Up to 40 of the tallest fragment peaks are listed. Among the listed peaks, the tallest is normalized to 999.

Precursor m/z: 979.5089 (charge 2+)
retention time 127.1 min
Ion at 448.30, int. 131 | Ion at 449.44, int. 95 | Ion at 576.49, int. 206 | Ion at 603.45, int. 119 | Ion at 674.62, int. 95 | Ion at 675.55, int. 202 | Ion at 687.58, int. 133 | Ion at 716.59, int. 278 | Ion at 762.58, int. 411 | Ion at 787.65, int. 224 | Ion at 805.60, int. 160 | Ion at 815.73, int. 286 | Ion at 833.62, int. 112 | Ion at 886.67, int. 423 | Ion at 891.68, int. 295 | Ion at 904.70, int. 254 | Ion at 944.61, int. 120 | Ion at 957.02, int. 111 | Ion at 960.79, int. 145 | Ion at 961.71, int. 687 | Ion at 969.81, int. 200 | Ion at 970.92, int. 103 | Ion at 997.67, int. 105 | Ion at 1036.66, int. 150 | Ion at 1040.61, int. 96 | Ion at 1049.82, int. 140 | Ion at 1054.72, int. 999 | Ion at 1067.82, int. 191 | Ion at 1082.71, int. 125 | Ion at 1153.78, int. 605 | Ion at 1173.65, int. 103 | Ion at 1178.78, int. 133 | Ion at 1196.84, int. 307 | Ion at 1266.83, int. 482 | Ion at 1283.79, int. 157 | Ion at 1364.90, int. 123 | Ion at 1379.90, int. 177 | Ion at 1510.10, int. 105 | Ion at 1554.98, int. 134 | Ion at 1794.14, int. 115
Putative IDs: {"ASVTGYLLVYESVD(+57.02)GTVK": "moderate"}
Marked peaks:
y9: 1054.72
y10: 1153.78
y11: 1266.83
b9-H2O: 886.67
y7: 762.58
b11: 1196.84
y8: 891.68
b9: 904.70
b8-H2O: 787.65
y5: 576.49
y6: 675.55
b10: 1067.82
y12: 1379.90
b8: 805.60
b12: 1283.79
y9-H2O: 1036.66
b10-H2O: 1049.82
b14: 1554.98
b11-H2O: 1178.78
b13-H2O: 1364.90
b17-H2O: 1794.14
b7-H2O: 674.62

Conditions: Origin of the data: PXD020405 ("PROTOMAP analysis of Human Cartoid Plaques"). Taxon: Homo sapiens. The study compares the proteome of ruptured (ulcerated) regions of human carotid atherosclerotic plaques with stable plaque tissue from the same specimens, using the PROTOMAP approach. Conditions of this sample: material: carotid atherosclerotic plaque tissue; clinical group: carotid atherosclerosis; method: SDS-PAGE in-gel tryptic digest, label-free LC-MS/MS; fraction: gel band 1. Digestion was done with trypsin. Precursor fragmentation: CID. The fragment scans are low resolution (about ±0.5 m/z).